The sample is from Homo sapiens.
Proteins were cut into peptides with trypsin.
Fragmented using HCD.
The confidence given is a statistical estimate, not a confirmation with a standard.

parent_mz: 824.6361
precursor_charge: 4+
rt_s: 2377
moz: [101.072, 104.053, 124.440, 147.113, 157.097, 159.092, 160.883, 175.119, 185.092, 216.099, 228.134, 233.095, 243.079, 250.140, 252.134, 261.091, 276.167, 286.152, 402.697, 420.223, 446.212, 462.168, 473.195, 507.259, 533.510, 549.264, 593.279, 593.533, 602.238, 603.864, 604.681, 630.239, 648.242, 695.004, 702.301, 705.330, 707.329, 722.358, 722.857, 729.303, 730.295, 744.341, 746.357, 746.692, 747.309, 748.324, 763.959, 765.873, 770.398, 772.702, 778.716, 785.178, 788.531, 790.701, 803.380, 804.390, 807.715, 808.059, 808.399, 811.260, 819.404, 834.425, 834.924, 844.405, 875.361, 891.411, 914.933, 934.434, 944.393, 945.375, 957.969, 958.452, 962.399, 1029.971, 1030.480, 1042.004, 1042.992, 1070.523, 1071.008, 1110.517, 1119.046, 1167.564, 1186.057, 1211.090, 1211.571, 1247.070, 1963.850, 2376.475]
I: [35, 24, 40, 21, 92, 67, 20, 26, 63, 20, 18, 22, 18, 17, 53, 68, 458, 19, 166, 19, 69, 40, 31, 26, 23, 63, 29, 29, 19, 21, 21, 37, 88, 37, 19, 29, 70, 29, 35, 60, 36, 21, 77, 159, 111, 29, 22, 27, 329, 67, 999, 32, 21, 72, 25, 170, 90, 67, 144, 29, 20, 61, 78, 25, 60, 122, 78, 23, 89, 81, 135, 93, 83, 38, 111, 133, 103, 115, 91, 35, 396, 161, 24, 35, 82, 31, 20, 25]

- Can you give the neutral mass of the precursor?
  3294.515 Da [(m/z − 1.00728) × 4].

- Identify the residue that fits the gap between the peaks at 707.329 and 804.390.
  The spacing comes out at 97.061. That corresponds to proline (P), residue mass 97.053.

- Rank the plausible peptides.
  {"MENSWVQSPPGPASC(cam)QPGRQPLSPSATGDTR": 0.99}

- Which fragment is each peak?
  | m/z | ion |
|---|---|
| 101.072 | imm(Q) |
| 104.053 | imm(M) |
| 157.097 | int(SP-CO) |
| 159.092 | imm(W) |
| 175.119 | y1 |
| 185.092 | int(SP) |
| 216.099 | y4-NH3 2+ |
| 228.134 | int(VQ) |
| 233.095 | a2 |
| 243.079 | b2-H2O |
| 252.134 | int(PPG) |
| 261.091 | b2 |
| 276.167 | y2 |
| 286.152 | int(WV) |
| 402.697 | y8 2+ |
| 420.223 | int(PPGPA) |
| 446.212 | y9 2+ |
| 462.168 | b4 |
| 507.259 | int(PPGPAS) |
| 549.264 | y5 |
| 630.239 | b5-H2O |
| 648.242 | b5 |
| 695.004 | y20 3+ |
| 707.329 | y7 |
| 729.303 | b6-H2O |
| 730.295 | b6-NH3 |
| 746.357 | y22 3+ |
| 746.692 | y22 3+ 13C |
| 747.309 | b6 |
| 770.398 | y15 2+ |
| 778.716 | y23 3+ |
| 804.390 | y8 |
| 807.715 | y24 3+ |
| 834.425 | y16 2+ |
| 834.924 | y16 2+ 13C |
| 875.361 | b7 |
| 891.411 | y9 |
| 944.393 | b8-H2O |
| 945.375 | b8-NH3 |
| 957.969 | y18 2+ |
| 962.399 | b8 |
| 1042.004 | y20 2+ |
| 1070.523 | y21 2+ |
| 1110.517 | y22-NH3 2+ |
| 1119.046 | y22 2+ |
| 1167.564 | y23 2+ |
| 1211.090 | y24 2+ |

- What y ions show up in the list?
  y1, y2, y5, y7, y8, y9, y15, y16, y18, y20, y21, y22, y23 and y24.

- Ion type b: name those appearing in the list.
  b2, b4, b5, b6, b7 and b8.

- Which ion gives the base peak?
  Identity of m/z 778.716: y23 3+ - the last 23 residues (PPGPASCQPGRQPLSPSATGDTR), charge 3+.

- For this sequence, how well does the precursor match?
  With a calculated m/z of 824.6359, the error comes to +0.2 ppm.